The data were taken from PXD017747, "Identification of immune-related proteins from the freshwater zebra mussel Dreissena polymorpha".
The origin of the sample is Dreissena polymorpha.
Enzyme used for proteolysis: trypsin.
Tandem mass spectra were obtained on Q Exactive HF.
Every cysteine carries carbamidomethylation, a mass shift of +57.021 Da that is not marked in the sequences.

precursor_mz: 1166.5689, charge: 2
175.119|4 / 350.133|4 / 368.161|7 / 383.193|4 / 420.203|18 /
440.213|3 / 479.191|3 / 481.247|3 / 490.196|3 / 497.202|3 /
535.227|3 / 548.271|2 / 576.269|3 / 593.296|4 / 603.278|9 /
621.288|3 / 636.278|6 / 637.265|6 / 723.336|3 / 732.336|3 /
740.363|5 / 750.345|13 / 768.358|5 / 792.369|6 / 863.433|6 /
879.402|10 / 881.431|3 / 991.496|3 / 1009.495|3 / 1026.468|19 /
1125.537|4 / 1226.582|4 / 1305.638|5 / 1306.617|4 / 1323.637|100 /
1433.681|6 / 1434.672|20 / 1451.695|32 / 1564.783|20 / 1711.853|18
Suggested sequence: LGTEGYFIQPTVFSGVTDNMR
Chance of being right: 99%
Backbone bonds with an ion: 13 of 20 | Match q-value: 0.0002 | Protein match: Omega-crystallin (DPMN_143512, A0A9D4GGH5) | Protein positions: 370-390 | Taxon: Dreissena polymorpha | Precursor neutral mass: 2331.123 Da | Order not shown by the fragments: L1-Y6, G15-V16, N19-M20
Peak assignments:
- y(1)+, 175.119
- internal EGY, 350.133
- internal GYF, 368.161
- b(4)-H2O+, 383.193
- y(3)+, 420.203
- b(5)-H2O+, 440.213
- internal GYFI, 481.247
- internal EGYF, 497.202
- y(4)+, 535.227
- a(6)+, 593.296
- b(6)-H2O+, 603.278
- b(6)+, 621.288
- y(5)+, 636.278
- a(7)+, 740.363
- b(7)-H2O+, 750.345
- b(7)+, 768.358
- y(7)+, 792.369
- b(8)-H2O+, 863.433
- y(8)+, 879.402
- b(9)-H2O+, 991.496
- b(9)+, 1009.495
- y(9)+, 1026.468
- y(10)+, 1125.537
- y(11)+, 1226.582
- y(12)-H2O+, 1305.638
- y(12)-NH3+, 1306.617
- y(12)+, 1323.637
- y(13)-H2O+, 1433.681
- y(13)-NH3+, 1434.672
- y(13)+, 1451.695
- y(14)+, 1564.783
- y(15)+, 1711.853